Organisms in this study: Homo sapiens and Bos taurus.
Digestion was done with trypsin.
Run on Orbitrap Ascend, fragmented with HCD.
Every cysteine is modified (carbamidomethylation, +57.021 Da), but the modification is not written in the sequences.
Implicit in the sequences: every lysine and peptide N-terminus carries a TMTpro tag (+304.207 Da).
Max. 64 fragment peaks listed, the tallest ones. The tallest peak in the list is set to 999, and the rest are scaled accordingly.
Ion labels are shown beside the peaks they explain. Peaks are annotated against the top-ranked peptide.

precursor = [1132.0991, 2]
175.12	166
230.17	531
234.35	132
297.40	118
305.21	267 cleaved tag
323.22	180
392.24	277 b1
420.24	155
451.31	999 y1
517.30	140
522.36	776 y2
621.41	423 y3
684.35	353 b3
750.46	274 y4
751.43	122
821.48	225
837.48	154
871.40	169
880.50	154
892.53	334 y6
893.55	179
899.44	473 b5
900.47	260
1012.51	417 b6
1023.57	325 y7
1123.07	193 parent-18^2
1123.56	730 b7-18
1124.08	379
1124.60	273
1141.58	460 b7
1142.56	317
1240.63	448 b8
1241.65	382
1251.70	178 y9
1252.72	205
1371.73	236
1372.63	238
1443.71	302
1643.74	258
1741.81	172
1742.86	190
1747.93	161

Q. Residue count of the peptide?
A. It contains 15 residues.

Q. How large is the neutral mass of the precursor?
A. Take the m/z, subtract 1.00728, multiply what remains by 2, and you get 2262.184 Da.

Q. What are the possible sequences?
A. {"SYESQIEVMAAEVAK": "99%"}

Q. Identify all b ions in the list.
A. b1, b3, b5, b6, b7 and b8.

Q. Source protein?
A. Structural maintenance of chromosomes protein 2 (SMC2, O95347, Homo sapiens), residues 849 to 863.